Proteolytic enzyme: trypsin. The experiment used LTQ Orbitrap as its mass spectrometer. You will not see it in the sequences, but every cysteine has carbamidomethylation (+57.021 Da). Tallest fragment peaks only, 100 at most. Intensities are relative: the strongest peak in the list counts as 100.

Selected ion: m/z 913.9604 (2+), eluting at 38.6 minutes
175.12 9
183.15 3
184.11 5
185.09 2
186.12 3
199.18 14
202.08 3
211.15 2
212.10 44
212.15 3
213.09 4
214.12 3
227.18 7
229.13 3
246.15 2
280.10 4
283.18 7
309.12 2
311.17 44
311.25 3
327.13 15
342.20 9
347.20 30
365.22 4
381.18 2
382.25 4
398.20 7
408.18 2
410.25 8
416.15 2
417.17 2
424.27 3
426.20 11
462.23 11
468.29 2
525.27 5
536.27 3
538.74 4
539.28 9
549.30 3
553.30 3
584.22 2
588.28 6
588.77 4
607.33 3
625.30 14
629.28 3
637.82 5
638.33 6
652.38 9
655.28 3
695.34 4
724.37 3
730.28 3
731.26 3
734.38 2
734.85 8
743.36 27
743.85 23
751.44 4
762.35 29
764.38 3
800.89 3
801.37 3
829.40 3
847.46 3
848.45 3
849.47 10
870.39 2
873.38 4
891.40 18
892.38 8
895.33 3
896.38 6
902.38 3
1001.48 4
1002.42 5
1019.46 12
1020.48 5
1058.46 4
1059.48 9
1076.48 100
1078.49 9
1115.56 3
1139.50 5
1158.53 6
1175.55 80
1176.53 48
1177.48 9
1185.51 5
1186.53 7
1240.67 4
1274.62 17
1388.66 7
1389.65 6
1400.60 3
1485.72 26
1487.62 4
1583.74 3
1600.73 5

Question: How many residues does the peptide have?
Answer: Number of residues: 16.

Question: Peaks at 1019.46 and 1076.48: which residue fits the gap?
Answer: The match is glycine (G): gap 57.02, residue mass 57.02.

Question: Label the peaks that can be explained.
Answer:
y_1 175.12
y_2 246.15
y_3 347.20
y_4 462.23
y_5 625.30
y_6 762.35
y_7 891.40
y_8 1019.46
y_9 1076.48
y_9^2 538.74
y_10 1175.55
y_10^2 588.28
y_11 1274.62
y_11^2 637.82
y_12 1388.66
y_13 1485.72
y_13^2 743.36
y_14 1600.73
b_2 227.18
b_3 342.20
b_5 553.30
b_6 652.38
b_7 751.44
y_2-NH3 229.13
y_7-H2O 873.38
y_8-NH3 1002.42
y_9-H2O 1058.46
y_10-NH3 1158.53
y_13-NH3^2 734.85
b_5-NH3 536.27
a_2 199.18
internal-PN-CO 184.11
internal-DP-CO 185.09
internal-NV-CO 186.12
internal-PN 212.10
internal-DP 213.09
internal-NV 214.12
internal-PNV 311.17
internal-DPN 327.13
internal-DPNV 426.20

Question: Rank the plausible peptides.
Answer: ILDPNVVGQEHYDTAR
Assignment confidence: high, 99%

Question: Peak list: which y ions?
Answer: y1, y2, y3, y4, y5, y6, y7, y8, y9, y10, y11, y12, y13 and y14.

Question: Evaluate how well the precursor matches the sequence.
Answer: Theoretical m/z = 913.9552, thus error = +5.7 ppm.

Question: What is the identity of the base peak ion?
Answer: m/z 1076.48 is due to y_9, that is, the last 9 residues (GQEHYDTAR), charge 1+.

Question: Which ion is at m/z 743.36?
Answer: m/z: 743.36 | Ion: y_13^2 | Description: the last 13 residues (PNVVGQEHYDTAR), charge 2+